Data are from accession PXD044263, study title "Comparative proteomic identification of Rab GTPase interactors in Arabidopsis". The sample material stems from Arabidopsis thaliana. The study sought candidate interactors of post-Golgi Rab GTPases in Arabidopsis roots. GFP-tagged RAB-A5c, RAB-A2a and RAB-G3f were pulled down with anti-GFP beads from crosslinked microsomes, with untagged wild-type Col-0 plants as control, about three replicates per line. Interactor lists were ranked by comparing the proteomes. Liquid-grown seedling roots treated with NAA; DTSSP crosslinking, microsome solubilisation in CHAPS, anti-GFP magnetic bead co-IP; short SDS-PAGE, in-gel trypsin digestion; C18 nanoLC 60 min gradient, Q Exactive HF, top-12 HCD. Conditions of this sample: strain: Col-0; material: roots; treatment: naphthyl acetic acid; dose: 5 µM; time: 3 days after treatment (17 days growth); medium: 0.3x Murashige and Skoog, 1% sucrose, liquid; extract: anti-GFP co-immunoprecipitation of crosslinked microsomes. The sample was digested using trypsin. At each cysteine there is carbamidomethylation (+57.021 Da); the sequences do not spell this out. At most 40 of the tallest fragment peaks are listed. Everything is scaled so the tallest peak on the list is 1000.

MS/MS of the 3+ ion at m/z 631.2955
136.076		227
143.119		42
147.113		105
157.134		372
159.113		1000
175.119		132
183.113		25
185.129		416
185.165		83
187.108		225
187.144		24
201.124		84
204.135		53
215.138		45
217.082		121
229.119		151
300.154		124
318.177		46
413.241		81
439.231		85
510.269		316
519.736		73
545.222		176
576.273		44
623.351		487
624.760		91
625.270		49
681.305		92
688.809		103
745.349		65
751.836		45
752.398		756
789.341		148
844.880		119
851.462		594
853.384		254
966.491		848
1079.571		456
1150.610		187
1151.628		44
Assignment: SVSELPIMHQDWLNGK, carrying a calcium ion in place of two protons (+37.947 Da) at an undetermined site, probability 0.40
Annotation: 147.113 is y1 | 159.113 is a2 | 187.108 is b2 | 204.135 is y2 | 318.177 is y3 | 688.809 is y11 2+ | 745.349 is y12 2+ | 844.880 is b14 2+ | 853.384 is y14 2+